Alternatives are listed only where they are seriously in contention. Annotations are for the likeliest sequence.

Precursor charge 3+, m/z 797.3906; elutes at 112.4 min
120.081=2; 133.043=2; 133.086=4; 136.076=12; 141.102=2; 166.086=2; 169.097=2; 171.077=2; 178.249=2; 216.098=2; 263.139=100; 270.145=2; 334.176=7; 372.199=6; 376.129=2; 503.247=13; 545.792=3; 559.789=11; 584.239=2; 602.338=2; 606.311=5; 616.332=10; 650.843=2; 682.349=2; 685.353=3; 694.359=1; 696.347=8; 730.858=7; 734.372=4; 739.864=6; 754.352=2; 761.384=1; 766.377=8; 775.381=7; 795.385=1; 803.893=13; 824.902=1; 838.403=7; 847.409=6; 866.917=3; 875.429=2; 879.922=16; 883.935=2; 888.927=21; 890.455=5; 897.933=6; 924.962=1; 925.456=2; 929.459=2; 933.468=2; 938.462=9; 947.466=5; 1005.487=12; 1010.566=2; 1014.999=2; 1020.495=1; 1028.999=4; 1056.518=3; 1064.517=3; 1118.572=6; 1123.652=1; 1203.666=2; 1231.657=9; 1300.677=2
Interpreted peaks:
166.086 y1 +F
263.139 y2 +P
334.176 y3 +A
216.098 b2 +SQ
372.199 b3 +R
606.311 b5 +PH
734.372 b6 +Q
890.455 b8 +GV
1005.487 b9 +D
503.247 b9(2+)
1118.572 b10 +I
559.789 b10(2+)
1231.657 b11 +L
616.332 b11(2+)
696.347 b12(2+) +C[+57.0215]
739.864 b13(2+) +S
775.381 b14(2+) +A
803.893 b15(2+) +G
847.409 b16(2+) +S
897.933 b17(2+) +T
947.466 b18(2+) +V
1028.999 b19(2+) +Y
1064.517 b20(2+) +A
766.377 y7-H2O
730.858 b13-H2O(2+)
795.385 b15-NH3(2+)
838.403 b16-H2O(2+)
888.927 b17-H2O(2+)
938.462 b18-H2O(2+)
1203.666 a11
141.102 int AP-CO
169.097 int AP
376.129 int C[+57.0215]SAG
120.081 imm F
133.043 imm C(cam)
136.076 imm Y
Candidate: SQRPHQGVDILC[+57.0215]SAGSTVYAPF (very high, 99%)
Modified residues: carbamidomethylation on C12 | Calculated monoisotopic mass: 2389.1485 Da | Matched intensity: 82% | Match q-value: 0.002 | Measured neutral mass: 2389.150 Da

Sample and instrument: Derived from Homo sapiens. Cleavage enzyme: trypsin. The fragmentation method was HCD, and the measurements were made on Orbitrap Fusion Lumos.